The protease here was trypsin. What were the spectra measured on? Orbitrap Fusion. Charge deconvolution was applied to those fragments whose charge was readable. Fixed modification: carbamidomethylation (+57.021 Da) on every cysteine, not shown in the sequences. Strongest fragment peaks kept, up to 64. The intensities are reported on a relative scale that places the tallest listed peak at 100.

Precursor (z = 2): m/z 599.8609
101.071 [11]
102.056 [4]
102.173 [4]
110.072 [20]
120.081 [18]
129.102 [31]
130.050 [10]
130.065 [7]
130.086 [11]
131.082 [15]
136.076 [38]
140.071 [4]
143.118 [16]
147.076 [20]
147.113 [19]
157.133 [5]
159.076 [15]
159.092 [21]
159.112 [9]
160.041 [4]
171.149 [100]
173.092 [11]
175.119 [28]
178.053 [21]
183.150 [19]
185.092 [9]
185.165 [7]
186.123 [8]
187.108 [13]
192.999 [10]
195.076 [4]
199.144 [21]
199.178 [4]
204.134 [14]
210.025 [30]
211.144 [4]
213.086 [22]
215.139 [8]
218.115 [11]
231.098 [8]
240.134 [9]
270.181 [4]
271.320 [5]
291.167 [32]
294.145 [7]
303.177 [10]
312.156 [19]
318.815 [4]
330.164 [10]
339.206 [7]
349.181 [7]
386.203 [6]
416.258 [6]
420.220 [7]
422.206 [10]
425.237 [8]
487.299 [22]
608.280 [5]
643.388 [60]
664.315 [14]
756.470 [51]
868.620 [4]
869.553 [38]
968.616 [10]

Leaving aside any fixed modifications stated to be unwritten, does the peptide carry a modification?
Yes. On the peptide: formylation on K6.

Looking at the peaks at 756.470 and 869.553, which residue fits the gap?
A residue mass of 113.084, that of leucine or isoleucine (L/I), matches the observed gap of 113.083.

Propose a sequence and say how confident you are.
- ETVLIK[Formyl]ALQR | fairly high

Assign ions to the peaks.
175.119 -> y1, 303.177 -> y2, 416.258 -> y3, 487.299 -> y4, 643.388 -> y5, 756.470 -> y6, 869.553 -> y7, 968.616 -> y8, 231.098 -> b2, 330.164 -> b3, 213.086 -> b2-H2O, 312.156 -> b3-H2O, 425.237 -> b4-H2O, 102.056 -> a1, 101.071 -> imm. Q